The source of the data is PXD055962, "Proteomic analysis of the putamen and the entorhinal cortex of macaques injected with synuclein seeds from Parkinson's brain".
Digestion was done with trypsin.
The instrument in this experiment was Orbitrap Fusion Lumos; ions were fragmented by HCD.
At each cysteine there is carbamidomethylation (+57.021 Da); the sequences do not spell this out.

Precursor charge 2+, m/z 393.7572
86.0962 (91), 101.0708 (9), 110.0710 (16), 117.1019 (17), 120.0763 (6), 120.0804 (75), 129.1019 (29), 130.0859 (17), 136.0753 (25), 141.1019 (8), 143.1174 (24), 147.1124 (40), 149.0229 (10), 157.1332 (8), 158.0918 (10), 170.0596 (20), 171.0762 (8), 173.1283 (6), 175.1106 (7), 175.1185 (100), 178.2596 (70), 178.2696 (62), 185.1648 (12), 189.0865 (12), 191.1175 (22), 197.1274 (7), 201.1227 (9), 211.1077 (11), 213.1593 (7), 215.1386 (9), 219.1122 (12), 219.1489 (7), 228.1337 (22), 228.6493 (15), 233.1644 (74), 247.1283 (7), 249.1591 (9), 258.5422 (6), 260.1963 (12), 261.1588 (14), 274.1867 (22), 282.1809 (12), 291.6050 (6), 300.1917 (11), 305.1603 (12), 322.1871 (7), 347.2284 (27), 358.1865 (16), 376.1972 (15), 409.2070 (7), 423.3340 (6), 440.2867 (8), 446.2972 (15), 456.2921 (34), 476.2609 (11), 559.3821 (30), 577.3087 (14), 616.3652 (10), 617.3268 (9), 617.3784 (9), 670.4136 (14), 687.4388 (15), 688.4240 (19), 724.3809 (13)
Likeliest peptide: VQIVSIK
Probability: 99%
Molecular formula: C36H67N9O10
Intensity explained: 29%
Backbone bonds with an ion: 6 of 6
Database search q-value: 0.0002
Source protein: G protein subunit alpha 13 (GNA13, A0A096NTW9)
Stretches of unproven order: none
Peak labels:
86.0962 → Imm-L/I
101.0708 → Imm-Q
129.1019 → y1-H2O
130.0859 → y1-NH3
147.1124 → y1
211.1077 → b2-NH3
215.1386 → y4-NH3(2+)
228.1337 → b2
260.1963 → y2
282.1809 → internal IVS-H2O
300.1917 → internal IVS
347.2284 → y3
440.2867 → b4
446.2972 → y4
559.3821 → y5
670.4136 → y6-NH3
687.4388 → y6